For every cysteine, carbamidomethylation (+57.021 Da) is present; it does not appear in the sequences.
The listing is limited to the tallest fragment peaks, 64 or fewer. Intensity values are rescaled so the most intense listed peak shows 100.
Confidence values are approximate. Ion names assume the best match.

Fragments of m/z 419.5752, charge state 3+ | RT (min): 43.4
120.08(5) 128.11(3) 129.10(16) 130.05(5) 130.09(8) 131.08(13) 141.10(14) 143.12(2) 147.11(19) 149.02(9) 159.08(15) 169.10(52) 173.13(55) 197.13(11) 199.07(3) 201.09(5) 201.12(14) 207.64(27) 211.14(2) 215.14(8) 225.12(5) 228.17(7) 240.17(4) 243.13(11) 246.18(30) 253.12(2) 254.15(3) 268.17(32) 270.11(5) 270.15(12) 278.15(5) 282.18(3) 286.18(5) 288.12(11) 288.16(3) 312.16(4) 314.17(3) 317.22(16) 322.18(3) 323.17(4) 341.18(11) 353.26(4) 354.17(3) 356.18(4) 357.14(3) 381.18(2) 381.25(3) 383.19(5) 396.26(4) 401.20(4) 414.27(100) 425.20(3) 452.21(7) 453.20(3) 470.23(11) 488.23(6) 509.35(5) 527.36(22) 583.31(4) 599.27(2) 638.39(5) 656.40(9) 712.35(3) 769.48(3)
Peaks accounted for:
414.27 → y4
173.13 → a2
169.10 → internal PA
268.17 → internal PAV
246.18 → y2
207.64 → y4^2
527.36 → y5
147.11 → y1
317.22 → y3
129.10 → y1-H2O
159.08 → internal SA
201.12 → b2
141.10 → internal PA-CO
131.08 → internal SA-CO
270.15 → b3-H2O
470.23 → b5-H2O
288.12 → internal SAE
341.18 → b4-H2O
243.13 → internal EL
656.40 → y6
130.09 → y1-NH3
215.14 → internal EL-CO
228.17 → y2-H2O
488.23 → b5
638.39 → y6-H2O
225.12 → internal EL-H2O
201.09 → internal AE
270.11 → internal SAE-H2O
583.31 → b6-H2O
401.20 → internal LSAE
396.26 → y4-H2O
282.18 → internal IPA
381.25 → internal IPAV
769.48 → y7
288.16 → b3
314.17 → internal AEL
712.35 → b7-H2O
211.14 → internal IP
Top hit: SLSAELEIPAVK [firm]
Molecular formula: C56H97N13O19
Calculated mass: 1255.7024 Da
Share of listed intensity explained: 84%
Observed mass: 1255.704 Da

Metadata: Derived from Homo sapiens. The protein sample was treated with trypsin for digestion. Peptide fragmentation: HCD.